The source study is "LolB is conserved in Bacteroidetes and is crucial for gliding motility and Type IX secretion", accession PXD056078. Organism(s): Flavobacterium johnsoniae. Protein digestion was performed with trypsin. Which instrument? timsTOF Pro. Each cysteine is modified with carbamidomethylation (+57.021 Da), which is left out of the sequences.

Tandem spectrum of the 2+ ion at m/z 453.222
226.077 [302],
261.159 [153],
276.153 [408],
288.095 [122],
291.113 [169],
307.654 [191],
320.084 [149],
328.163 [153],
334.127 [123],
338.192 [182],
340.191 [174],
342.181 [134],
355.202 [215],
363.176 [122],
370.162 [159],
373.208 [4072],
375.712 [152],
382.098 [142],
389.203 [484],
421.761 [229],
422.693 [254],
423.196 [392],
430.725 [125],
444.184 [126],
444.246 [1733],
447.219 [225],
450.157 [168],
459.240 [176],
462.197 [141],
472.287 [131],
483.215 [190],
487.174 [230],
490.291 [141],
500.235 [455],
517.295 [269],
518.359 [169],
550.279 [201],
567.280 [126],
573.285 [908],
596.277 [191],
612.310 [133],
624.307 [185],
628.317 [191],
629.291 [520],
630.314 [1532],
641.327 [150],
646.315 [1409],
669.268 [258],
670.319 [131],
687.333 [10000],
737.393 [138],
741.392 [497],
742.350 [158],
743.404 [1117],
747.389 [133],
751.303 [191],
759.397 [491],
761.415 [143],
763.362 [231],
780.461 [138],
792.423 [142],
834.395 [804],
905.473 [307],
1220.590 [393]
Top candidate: AFGGEAPEK
Match confidence: secure, 99%
Other candidates: nothing close
Chemical formula: C40H60N10O14; Intensity explained: 60%; Protein match: Candidate esterase Carbohydrate esterase family 4 (Fjoh_3917, A5FCZ8); Residues: 160-168; Neutral mass: 904.429 Da; Order taken from the database: E8-K9
Interpreted peaks: y2 = 276.153, y3 = 373.208, y4 = 444.246, y5 = 573.285, y6 = 630.314, y7 = 687.333, y8 = 834.395, b5 = 462.197, y3-H2O = 355.202, y6-H2O = 612.310, b5-H2O = 444.184